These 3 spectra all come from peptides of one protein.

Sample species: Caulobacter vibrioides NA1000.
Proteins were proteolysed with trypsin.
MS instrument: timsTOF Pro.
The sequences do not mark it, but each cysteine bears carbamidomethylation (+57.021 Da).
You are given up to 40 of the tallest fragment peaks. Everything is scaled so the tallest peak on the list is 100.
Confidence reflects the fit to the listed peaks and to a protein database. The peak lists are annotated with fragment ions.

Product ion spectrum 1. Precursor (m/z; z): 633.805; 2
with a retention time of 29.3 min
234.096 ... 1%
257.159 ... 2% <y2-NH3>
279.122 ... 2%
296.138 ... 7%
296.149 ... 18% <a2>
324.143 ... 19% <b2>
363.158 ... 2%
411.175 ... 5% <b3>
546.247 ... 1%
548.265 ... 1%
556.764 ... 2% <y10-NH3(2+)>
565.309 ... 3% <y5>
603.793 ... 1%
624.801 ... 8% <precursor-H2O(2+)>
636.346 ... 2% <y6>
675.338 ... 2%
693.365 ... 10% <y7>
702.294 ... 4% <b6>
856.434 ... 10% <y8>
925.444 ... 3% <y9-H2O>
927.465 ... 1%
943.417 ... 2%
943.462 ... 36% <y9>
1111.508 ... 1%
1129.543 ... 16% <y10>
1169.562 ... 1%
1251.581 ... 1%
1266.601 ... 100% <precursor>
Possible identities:
1) HWSYGAGSFVR [99%]

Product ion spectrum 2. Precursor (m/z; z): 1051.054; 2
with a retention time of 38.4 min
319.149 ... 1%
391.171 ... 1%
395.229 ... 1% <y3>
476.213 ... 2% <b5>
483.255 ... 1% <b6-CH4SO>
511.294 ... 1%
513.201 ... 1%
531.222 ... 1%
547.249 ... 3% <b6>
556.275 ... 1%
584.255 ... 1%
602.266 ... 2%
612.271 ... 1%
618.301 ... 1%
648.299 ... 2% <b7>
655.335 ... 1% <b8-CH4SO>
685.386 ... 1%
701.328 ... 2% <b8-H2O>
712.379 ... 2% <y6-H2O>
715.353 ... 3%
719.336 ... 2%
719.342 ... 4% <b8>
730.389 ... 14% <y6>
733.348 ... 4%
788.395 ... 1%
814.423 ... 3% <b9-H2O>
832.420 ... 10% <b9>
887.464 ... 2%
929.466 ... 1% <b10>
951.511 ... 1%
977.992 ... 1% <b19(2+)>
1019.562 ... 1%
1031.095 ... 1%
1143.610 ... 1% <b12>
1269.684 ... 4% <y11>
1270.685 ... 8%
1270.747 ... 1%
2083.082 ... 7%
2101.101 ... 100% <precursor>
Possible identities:
1) VTGAM[Oxidation]ATALPTIDIPHTTFK [99%]

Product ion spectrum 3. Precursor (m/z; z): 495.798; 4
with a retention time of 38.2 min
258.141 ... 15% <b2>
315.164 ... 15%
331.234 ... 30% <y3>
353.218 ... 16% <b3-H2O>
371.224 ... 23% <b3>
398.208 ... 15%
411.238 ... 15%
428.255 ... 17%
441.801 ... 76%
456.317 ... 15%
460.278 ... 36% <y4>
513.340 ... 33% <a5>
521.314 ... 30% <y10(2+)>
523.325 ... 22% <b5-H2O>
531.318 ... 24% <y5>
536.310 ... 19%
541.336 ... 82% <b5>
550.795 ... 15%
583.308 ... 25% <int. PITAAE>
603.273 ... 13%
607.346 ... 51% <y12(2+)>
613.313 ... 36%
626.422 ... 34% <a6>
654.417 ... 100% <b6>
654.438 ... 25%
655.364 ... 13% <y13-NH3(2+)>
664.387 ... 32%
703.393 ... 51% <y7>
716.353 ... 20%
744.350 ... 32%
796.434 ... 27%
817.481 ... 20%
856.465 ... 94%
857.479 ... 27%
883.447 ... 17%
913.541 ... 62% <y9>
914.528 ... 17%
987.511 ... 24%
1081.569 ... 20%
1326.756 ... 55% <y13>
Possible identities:
1) KELLGIIGDKPITAAELAK [99%]

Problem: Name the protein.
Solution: M16 family peptidase (CCNA_02661, A0A0H3CB39).

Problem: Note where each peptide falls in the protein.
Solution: VTGAMATALPTIDIPHTTFK (46-65), HWSYGAGSFVR (782-792), KELLGIIGDKPITAAELAK (820-838).

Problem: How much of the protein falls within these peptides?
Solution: 50 of 935 residues covered (5%).